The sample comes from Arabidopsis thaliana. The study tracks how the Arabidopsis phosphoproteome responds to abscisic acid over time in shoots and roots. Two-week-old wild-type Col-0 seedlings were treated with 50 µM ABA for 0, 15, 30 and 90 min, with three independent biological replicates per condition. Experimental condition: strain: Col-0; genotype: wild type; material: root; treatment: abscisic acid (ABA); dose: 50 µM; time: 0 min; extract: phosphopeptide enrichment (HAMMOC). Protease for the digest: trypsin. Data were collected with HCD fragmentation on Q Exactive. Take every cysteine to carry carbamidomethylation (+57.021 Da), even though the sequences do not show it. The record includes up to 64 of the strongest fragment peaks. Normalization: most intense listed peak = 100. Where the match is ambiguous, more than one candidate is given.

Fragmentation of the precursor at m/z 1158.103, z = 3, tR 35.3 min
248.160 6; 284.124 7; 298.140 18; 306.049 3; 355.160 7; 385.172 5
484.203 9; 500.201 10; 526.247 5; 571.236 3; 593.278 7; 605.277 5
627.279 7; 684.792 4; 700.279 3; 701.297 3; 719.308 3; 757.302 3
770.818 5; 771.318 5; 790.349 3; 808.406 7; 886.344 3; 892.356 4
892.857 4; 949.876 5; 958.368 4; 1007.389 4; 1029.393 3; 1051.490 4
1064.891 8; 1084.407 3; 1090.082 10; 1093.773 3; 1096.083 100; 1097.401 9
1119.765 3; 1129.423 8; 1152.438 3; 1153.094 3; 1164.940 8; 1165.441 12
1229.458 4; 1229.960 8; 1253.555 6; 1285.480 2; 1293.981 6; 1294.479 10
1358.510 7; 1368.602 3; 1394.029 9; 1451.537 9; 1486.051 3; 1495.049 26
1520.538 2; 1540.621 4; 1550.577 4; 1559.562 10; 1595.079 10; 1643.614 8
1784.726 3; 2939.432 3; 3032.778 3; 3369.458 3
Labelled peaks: y2 +TK 248.16; y5 +SEE 593.28; y7 +SK 808.41; y9 +NE 1051.49; y9++ 526.25; y11 +SD 1253.56; y11++ 627.28; y12++ +D 684.79; y14 +GD 1540.62; y14++ 770.82; y16++ +NE 892.36; y17++ +D 949.88; y18++ +D 1007.39; y19++ +D 1064.89; y20++ +E 1129.42; y21++ +A 1164.94; y22++ +E 1229.46; y23++ +E 1293.98; y24++ +E 1358.51; y25++ +A 1394.03; y26++ +D 1451.54; y27++ +S 1495.05; y28++ +E 1559.56; y29++ +A 1595.08; y30++ +P 1643.61; y30+++ 1096.08; y31+++ +A 1119.77; b3 +DAP 284.12; b4 +A 355.16; b5 +E 484.20; b6 +S 571.24; b8 +DA 757.30; b9 +E 886.34; y23-NH3++ 1285.48; y27-H2O++ 1486.05; y28-H2O++ 1550.58; parent-NH3+++ 1152.44; internal-PAE 298.14; internal-PAES 385.17; internal-PAESD 500.20; y14++ isotope 771.32; y16++ isotope 892.86; y21++ isotope 1165.44; y22++ isotope 1229.96; y23++ isotope 1294.48
Peptide matches:
#1 DAPAESDAEEEAEDDDNEGDDSDNESKSEETK (confidence 99%)
Mods: none
Calculated mass: 3471.2837 Da
Matched intensity: 85%
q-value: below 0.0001
Residues whose order the peaks leave open: N17-E18, G19-D20, S22-D23, N24-E25, S26-K27, S28-E30, T31-K32